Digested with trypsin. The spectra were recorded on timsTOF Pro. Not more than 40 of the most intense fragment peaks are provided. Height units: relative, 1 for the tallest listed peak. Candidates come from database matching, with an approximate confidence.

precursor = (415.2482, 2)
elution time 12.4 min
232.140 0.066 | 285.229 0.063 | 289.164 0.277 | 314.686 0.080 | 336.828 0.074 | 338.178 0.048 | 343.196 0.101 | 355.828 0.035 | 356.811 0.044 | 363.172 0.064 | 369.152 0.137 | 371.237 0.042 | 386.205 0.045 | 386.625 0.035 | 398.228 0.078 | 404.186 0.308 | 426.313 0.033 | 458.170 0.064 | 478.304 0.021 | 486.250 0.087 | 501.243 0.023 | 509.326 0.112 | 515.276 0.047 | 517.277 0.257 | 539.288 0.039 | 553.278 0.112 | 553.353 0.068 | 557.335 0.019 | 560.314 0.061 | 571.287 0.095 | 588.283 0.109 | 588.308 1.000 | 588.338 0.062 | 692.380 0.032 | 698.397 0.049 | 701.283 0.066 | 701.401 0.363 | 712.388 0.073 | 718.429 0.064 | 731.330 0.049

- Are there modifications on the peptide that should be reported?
  Yes, the following: deamidation on N5.

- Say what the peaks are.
  y2 +GR: 232.140
y3 +G: 289.164
y4 +N[Deamidated]: 404.186
y5 +L: 517.277
y6 +A: 588.308
y7 +L: 701.401
b4: 426.313
y6-NH3: 571.287
a3: 285.229

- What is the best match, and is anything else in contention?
  KLALN[Deamidated]GGR
Match confidence: 99%

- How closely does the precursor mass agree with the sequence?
  Error +0.1 ppm vs. calculated m/z 415.2482.

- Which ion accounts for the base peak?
  What appears at m/z 588.308 is y6, namely the last 6 residues (ALNGGR), charge 1+.

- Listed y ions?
  y2, y3, y4, y5, y6 and y7.